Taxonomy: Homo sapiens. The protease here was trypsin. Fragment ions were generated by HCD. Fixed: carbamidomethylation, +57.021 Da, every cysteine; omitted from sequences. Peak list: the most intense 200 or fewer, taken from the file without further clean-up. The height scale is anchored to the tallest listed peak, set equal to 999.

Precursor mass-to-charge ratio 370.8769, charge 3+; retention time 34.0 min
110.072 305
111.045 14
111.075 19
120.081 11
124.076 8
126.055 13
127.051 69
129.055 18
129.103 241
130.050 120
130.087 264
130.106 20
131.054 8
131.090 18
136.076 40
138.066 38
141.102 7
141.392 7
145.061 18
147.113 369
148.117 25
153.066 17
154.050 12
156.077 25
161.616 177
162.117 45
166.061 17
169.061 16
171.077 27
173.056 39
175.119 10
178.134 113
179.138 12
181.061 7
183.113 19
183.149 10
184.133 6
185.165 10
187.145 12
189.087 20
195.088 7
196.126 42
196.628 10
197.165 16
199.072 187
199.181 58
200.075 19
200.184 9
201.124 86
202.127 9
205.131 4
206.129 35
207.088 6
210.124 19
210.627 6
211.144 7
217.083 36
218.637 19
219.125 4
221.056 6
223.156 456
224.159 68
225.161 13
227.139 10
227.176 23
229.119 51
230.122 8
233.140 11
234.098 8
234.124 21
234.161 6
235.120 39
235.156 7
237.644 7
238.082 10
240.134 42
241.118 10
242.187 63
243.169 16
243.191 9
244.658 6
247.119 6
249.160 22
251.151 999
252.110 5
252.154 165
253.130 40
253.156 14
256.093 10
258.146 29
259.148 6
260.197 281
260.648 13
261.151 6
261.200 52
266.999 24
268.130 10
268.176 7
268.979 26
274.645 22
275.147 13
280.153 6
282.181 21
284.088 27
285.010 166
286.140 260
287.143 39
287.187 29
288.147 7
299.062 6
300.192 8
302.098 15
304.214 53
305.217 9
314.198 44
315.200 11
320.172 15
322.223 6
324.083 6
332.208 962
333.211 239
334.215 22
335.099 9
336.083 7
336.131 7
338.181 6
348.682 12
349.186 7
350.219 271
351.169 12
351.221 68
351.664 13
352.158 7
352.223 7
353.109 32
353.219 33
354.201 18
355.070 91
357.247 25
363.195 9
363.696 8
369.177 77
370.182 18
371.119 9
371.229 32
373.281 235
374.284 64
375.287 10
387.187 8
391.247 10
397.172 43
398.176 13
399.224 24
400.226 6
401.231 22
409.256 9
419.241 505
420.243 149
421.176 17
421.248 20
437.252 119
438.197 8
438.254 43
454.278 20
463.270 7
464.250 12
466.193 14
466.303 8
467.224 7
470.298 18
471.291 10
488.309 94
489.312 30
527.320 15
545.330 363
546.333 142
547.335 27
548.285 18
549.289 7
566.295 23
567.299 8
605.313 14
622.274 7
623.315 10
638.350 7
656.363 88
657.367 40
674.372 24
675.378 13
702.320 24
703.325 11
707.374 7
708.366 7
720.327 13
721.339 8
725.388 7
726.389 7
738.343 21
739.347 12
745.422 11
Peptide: HLVSEGDLLK
Match confidence: firm
PTMs: none
Theoretical neutral mass: 1109.6081 Da
Share of listed intensity explained: 77%
Measured neutral mass: 1109.609 Da
Marked peaks: 147.113 = y1, 260.197 = y2, 373.281 = y3, 187.145 = y3++, 488.309 = y4, 244.658 = y4++, 545.330 = y5, 674.372 = y6, 251.151 = b2, 350.219 = b3, 437.252 = b4, 566.295 = b5, 623.315 = b6, 738.343 = b7, 129.103 = y1-H2O, 130.087 = y1-NH3, 242.187 = y2-H2O, 243.169 = y2-NH3, 470.298 = y4-H2O, 527.320 = y5-H2O, 656.363 = y6-H2O, 233.140 = b2-H2O, 332.208 = b3-H2O, 419.241 = b4-H2O, 210.124 = b4-H2O++, 548.285 = b5-H2O, 274.645 = b5-H2O++, 720.327 = b7-H2O, 223.156 = a2, 322.223 = a3, 409.256 = a4, 145.061 = internal GD-CO, 173.056 = internal GD, 189.087 = internal SE-CO, 199.072 = internal SE-H2O, 199.181 = internal LL-CO, 201.124 = internal DL-CO, 217.083 = internal SE, 227.176 = internal LL, 229.119 = internal DL, 282.181 = internal LVS-H2O, 284.088 = internal EGD-H2O, 286.140 = internal GDL, 300.192 = internal LVS, 302.098 = internal EGD, 399.224 = internal GDLL, 110.072 = immonium H, 111.075 = immonium H iso1, 130.106 = y1-H2O iso1, 131.090 = y1-NH3 iso1, 148.117 = y1 iso1, 200.075 = internal SE-H2O iso1, 200.184 = internal LL-CO iso1, 202.127 = internal DL-CO iso1, 210.627 = b4-H2O++ iso1, 224.159 = a2 iso1, 225.161 = a2 iso2, 230.122 = internal DL iso1, 243.191 = y2-H2O iso1, 252.154 = b2 iso1, 253.156 = b2 iso2, 261.200 = y2 iso1, 275.147 = b5-H2O++ iso1, 287.143 = internal GDL iso1, 288.147 = internal GDL iso2, 333.211 = b3-H2O iso1, 334.215 = b3-H2O iso2, 351.221 = b3 iso1, 352.223 = b3 iso2, 374.284 = y3 iso1, 375.287 = y3 iso2, 400.226 = internal GDLL iso1, 420.243 = b4-H2O iso1, 421.248 = b4-H2O iso2, 438.254 = b4 iso1, 489.312 = y4 iso1, 546.333 = y5 iso1, 547.335 = y5 iso2, 549.289 = b5-H2O iso1, 567.299 = b5 iso1, 657.367 = y6-H2O iso1, 675.378 = y6 iso1, 739.347 = b7 iso1